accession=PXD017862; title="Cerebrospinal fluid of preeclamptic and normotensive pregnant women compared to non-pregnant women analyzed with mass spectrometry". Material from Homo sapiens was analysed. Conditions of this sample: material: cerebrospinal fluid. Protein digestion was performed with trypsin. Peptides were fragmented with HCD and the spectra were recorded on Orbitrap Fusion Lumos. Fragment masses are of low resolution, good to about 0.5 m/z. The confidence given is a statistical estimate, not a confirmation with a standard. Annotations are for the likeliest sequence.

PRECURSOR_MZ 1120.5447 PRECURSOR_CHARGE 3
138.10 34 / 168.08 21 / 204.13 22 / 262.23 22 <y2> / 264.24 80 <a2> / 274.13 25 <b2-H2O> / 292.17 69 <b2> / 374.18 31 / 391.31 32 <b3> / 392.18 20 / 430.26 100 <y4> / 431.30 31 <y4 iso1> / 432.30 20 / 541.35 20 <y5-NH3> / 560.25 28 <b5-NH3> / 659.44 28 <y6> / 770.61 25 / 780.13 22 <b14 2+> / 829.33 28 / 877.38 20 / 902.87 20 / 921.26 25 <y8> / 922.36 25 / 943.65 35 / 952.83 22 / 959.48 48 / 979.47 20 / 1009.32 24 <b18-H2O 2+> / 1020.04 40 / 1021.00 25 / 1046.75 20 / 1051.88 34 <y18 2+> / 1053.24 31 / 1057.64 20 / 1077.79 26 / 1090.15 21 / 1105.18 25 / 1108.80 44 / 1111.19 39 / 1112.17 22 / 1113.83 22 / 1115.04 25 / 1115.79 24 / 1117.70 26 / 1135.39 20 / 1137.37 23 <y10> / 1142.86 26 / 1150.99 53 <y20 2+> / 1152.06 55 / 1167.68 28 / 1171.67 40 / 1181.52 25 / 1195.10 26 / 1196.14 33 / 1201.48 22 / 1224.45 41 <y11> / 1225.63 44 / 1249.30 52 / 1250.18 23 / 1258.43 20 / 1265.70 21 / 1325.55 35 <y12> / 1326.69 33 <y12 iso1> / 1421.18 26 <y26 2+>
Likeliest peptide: QYVEGSSIPVPTHYYSIITSCLDFTQPADK
How sure: strong, 90%
Formula: C152H227N35O49S | Monoisotopic mass: 3358.6068 Da | Matched intensity: 38% | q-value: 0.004 | From protein: Autotaxin (ENPP2, Q13822) | Protein's organism: Homo sapiens | Observed mass: 3358.612 Da | Order not shown by the fragments: Q1-Y2, G5-V10, P11-T12, H13-Y14, Y15-I18, C21-L22, D23-F24, T25-Q26, P27-A28, D29-K30